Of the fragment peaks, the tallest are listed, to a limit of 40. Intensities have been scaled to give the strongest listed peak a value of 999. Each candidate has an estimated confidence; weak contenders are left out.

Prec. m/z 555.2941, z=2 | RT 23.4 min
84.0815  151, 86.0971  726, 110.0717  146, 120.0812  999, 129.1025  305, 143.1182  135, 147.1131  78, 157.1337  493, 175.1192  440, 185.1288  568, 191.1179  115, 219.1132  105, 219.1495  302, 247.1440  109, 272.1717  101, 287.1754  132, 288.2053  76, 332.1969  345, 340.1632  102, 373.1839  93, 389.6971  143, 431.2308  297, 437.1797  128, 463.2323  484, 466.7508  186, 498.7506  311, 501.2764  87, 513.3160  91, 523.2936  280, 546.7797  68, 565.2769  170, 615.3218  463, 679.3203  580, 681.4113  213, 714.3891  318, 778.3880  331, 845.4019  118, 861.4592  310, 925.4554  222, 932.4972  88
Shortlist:
  IAFVNKM(ox)DR	uncertain
  LAFVNKM(ox)DR	uncertain
I/L variants: identical fragment masses.
Matched peaks for the first candidate:
175.1192 y1
437.1797 y3
565.2769 y4
679.3203 y5
340.1632 y5++
778.3880 y6
389.6971 y6++
925.4554 y7
463.2323 y7++
498.7506 y8++
185.1288 b2
332.1969 b3
373.1839 y3-CH4SO
501.2764 y4-CH4SO
615.3218 y5-CH4SO
714.3891 y6-CH4SO
861.4592 y7-CH4SO
431.2308 y7-CH4SO++
932.4972 y8-CH4SO
466.7508 y8-CH4SO++
157.1337 a2
523.2936 precursor-CH4SO++
546.7797 precursor-NH3++
191.1179 int. AF-CO
219.1132 int. AF
219.1495 int. FV-CO
247.1440 int. FV
84.0815 imm K-NH3
86.0971 imm L/I
120.0812 imm F

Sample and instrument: In terms of species, the sample is from Burkholderia sp. H5.7(2011). Sample details: strain: SRS-46; genome: SAMN08567954; material: cells; treatment: untreated (no uranium); dose: 0 µM uranium; time: 1 day; medium: 4 M medium with 0.04% yeast extract. Proteins were digested with trypsin. Mass spectrometer used: Q Exactive.